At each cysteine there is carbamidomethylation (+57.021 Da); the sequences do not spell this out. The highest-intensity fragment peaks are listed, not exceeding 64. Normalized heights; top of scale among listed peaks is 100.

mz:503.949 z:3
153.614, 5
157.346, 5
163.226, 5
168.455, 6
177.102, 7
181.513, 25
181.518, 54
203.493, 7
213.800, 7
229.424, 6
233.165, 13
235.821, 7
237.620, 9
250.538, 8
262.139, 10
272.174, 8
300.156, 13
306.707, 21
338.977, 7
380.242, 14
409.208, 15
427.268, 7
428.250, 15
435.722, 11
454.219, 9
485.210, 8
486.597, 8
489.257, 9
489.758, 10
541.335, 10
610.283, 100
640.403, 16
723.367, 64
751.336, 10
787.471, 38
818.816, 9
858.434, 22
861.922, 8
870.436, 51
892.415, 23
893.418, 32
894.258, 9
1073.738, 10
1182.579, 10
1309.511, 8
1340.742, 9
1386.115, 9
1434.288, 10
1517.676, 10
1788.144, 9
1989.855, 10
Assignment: LKEGIVFLSNFDK
Probability: 99%
Modifications: none; Explained intensity: 43%; Bond coverage: 7 of 12; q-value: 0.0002; Taxon: Chlamydomonas reinhardtii; Neutral mass: 1508.825 Da; Order not shown by the fragments: L1-G4, S9-N10, D12-K13
Ions assigned: [(262.139, "y2"), (300.156, "int EGI"), (409.208, "y3"), (428.250, "b4"), (435.722, "y7++"), (541.335, "b5"), (610.283, "y5"), (640.403, "b6"), (723.367, "y6"), (787.471, "b7"), (870.436, "y7")]

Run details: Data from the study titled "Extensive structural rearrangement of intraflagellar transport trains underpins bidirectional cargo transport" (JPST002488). The sample analysed here came from Chlamydomonas reinhardtii. Recorded for this sample: strain: CC-4422 (dhc1b-3, mt+); genotype: dhc1b-3 temperature-sensitive dynein-2 heavy chain mutant; material: cilia; treatment: 34 °C for 10 hours, in situ DSSO cross-linking; medium: Tris-acetate-phosphate (TAP); extract: DSSO cross-linked peptides, size exclusion chromatography fraction; fraction: SEC C4. Digest: trypsin. Source instrument: Orbitrap Eclipse.